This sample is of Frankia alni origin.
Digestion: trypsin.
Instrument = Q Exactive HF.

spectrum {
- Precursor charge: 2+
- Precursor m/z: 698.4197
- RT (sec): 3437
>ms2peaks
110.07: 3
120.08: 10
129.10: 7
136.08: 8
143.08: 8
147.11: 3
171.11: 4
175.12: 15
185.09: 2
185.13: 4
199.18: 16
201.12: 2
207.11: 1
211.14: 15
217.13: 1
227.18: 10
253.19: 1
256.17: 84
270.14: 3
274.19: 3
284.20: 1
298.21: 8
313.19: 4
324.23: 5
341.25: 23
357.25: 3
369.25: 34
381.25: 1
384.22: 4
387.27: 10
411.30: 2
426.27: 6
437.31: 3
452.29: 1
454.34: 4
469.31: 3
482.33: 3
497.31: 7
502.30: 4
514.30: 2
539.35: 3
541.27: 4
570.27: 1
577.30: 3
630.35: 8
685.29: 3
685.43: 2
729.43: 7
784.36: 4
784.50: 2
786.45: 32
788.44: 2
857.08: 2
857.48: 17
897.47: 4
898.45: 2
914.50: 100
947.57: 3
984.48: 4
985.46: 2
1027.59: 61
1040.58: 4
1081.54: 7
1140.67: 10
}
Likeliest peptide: AALILGAGVQDLVR (99%)
Mods: none; Formula: C62H110N18O18; Explained intensity: 76%; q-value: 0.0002; Organism: Frankia alni; Order taken from the database: none
Annotated peaks:
| m/z | ion |
|---|---|
| 143.08 | b2 |
| 171.11 | int LG |
| 175.12 | y1 |
| 185.13 | int AL |
| 199.18 | int LI-CO |
| 227.18 | int LI |
| 256.17 | b3 |
| 274.19 | y2 |
| 284.20 | int ILG |
| 298.21 | int ALI |
| 341.25 | a4 |
| 369.25 | b4 |
| 387.27 | y3 |
| 411.30 | int ALIL |
| 454.34 | a5 |
| 482.33 | b5 |
| 502.30 | y4 |
| 514.30 | y10++ |
| 539.35 | b6 |
| 630.35 | y5 |
| 729.43 | y6 |
| 786.45 | y7 |
| 857.48 | y8 |
| 914.50 | y9 |
| 1027.59 | y10 |
| 1140.67 | y11 |